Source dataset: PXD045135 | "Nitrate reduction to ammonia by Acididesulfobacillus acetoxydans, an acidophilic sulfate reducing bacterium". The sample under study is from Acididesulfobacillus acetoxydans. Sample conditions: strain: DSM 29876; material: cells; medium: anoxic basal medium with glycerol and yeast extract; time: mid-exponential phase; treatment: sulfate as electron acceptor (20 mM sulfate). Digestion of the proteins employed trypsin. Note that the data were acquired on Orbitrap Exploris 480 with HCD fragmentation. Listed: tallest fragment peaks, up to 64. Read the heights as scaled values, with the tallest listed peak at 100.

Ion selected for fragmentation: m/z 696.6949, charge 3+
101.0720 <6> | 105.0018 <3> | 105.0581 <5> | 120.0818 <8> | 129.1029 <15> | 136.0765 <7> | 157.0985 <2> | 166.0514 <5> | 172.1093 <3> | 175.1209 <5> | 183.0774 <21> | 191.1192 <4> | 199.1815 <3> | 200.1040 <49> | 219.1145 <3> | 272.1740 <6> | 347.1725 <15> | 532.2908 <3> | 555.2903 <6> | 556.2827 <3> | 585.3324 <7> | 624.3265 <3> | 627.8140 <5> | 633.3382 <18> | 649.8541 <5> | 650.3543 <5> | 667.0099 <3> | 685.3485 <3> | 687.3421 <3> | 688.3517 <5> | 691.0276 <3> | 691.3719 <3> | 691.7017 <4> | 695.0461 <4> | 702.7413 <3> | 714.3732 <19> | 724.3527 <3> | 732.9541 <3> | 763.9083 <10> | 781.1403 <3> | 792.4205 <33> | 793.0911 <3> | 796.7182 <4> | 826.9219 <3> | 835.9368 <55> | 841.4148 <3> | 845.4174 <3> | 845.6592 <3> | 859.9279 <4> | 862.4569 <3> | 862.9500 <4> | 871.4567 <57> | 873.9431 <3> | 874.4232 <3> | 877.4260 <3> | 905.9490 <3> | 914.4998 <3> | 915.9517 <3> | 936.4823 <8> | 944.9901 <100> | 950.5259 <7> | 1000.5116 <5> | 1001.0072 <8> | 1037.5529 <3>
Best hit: AQFASGVEEVRVQNVNGQR [99%]
Modifications: none
Molecular formula: C87H142N30O30
Theoretical neutral mass: 2087.0508 Da
Explained intensity: 75%
From protein: Glutamate synthase, alpha subunit, C-terminal (DEACI_1344, A0A8S0WX29)
Location: 20-38
Taxon: Acididesulfobacillus acetoxydans
Observed mass: 2087.063 Da
Residues the ladder does not order: A1-Q2, V10-Q18
Fragment assignments:
- imm(Q), 101.0720
- imm(F), 120.0818
- GV-28 internal, 129.1029
- GV internal, 157.0985
- a2, 172.1093
- y1, 175.1209
- b2-17, 183.0774
- FA-28 internal, 191.1192
- b2, 200.1040
- FA internal, 219.1145
- b3, 347.1725
- y5-17, 556.2827
- y10^2+, 585.3324
- y11^2+, 649.8541
- y11^2+ iso1, 650.3543
- y12^2+, 714.3732
- y13^2+, 763.9083
- y14^2+, 792.4205
- y15^2+, 835.9368
- y16-18^2+, 862.4569
- y16-17^2+, 862.9500
- y16^2+, 871.4567
- y17-17^2+, 936.4823
- y17^2+, 944.9901
- y18-17^2+, 1000.5116
- y18-17^2+ iso1, 1001.0072